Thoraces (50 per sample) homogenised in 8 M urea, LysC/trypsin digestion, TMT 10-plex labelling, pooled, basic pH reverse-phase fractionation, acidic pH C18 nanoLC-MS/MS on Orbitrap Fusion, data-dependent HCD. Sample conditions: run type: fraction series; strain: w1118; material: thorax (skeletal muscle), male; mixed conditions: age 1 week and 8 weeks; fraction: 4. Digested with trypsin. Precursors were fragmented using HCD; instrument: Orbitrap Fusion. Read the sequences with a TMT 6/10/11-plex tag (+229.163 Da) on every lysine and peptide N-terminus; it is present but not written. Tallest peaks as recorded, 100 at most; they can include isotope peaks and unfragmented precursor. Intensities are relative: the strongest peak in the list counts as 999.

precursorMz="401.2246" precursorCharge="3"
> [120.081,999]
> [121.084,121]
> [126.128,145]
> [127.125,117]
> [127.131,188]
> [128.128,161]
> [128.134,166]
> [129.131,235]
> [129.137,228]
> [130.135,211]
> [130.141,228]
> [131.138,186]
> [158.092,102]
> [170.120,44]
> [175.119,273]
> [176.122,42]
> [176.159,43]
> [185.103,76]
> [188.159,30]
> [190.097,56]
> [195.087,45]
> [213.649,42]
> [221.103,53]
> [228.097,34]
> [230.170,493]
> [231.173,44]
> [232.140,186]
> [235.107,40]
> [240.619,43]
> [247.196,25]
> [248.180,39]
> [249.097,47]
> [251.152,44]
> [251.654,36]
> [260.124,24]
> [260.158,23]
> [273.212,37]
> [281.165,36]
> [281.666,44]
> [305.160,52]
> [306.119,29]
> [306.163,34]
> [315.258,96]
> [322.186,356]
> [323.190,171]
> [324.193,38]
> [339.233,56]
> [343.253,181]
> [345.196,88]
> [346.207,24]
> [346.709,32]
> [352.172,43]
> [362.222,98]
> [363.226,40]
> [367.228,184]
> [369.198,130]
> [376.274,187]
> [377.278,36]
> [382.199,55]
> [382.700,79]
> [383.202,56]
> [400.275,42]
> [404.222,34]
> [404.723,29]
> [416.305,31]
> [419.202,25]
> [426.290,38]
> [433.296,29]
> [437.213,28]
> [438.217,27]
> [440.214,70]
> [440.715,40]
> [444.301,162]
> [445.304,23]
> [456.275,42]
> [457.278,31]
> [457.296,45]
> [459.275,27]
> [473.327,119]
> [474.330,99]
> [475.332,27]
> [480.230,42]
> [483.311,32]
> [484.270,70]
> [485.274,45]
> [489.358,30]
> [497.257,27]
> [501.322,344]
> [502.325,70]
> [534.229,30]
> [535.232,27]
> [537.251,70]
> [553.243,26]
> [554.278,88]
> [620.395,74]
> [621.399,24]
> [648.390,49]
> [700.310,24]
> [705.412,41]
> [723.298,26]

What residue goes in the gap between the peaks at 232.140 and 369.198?
The gap amounts to 137.058; the matching residue is histidine (H) at residue mass 137.059.

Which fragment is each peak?
ion	m/z
y1 +R	175.119
y2 +G	232.140
y3 +H	369.198
y3++	185.103
y4 +Q	497.257
y5 +G	554.278
b1 +L	343.253
b2 +T	444.301
b3 +G	501.322
b4 +F	648.390
b5 +G	705.412
y1-NH3	158.092
y3-NH3	352.172
y4-NH3	480.230
y4-NH3++	240.619
y5-NH3	537.251
b2-H2O	426.290
b3-H2O	483.311
a1	315.258
a2	416.305
a3	473.327
a4	620.395
int HG	195.087
Imm-F	120.081
tag ion	230.170
reporter	126.128
reporter	127.125
reporter	127.131
reporter	128.128
reporter	128.134
reporter	129.131
reporter	129.137
reporter	130.135
reporter	130.141
reporter	131.138
Imm-F iso1	121.084
y1 iso1	176.122
tag ion iso1	231.173
b2 iso1	445.304
b3 iso1	502.325
a4 iso1	621.399

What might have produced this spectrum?
LTGFGQHGR [0.99]

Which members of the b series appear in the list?
b1, b2, b3, b4 and b5.

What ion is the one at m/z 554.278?
The signal at m/z 554.278 corresponds to y5, namely the last 5 residues (GQHGR), charge 1+.

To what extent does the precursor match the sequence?
The m/z calculates to 401.2262, so the error is -3.9 ppm.